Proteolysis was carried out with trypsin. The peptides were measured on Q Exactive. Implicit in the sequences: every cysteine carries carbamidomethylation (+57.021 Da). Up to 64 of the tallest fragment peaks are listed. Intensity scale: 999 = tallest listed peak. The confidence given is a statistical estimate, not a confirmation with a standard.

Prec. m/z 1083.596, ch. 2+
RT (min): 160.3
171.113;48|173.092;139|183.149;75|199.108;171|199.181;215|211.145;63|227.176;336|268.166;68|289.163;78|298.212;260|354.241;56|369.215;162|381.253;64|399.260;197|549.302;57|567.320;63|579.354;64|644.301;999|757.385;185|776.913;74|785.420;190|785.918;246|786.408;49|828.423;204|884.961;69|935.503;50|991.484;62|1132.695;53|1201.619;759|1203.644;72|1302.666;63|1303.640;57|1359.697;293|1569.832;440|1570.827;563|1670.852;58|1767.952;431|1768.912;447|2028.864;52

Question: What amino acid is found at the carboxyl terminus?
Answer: Arginine [R].

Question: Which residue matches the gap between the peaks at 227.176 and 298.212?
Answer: Observed difference: 71.036. Matching residue: alanine (A). Residue mass: 71.037.

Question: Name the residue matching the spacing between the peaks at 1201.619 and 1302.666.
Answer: The spacing comes out at 101.047. That corresponds to threonine (T), residue mass 101.048.

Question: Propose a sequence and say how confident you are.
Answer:
1. LLATPTPLGTPLYAIPEENR	99%

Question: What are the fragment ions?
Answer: internal LG (171.113), internal AT (173.092), internal PL-CO (183.149), internal TP (199.108), a2 (199.181), internal PL (211.145), b2 (227.176), internal PLG (268.166), y2 (289.163), b3 (298.212), internal TPLG (369.215), b4-H2O (381.253), b4 (399.260), b6-H2O (579.354), y5 (644.301), y6 (757.385), y14-NH3(2+) (776.913), y14(2+) (785.420), y14(2+) isotope (785.918), y7 (828.423), y8 (991.484), y10 (1201.619), y11 (1302.666), y12 (1359.697), y14 (1569.832), y14 isotope (1570.827), y16 (1767.952)

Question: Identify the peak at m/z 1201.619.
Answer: m/z 1201.619 corresponds to y10, i.e. the last 10 residues (PLYAIPEENR), charge 1+.

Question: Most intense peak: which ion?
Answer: Peak at m/z 644.301, assigned y5: the last 5 residues (PEENR), charge 1+.

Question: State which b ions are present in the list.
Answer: b2, b3 and b4.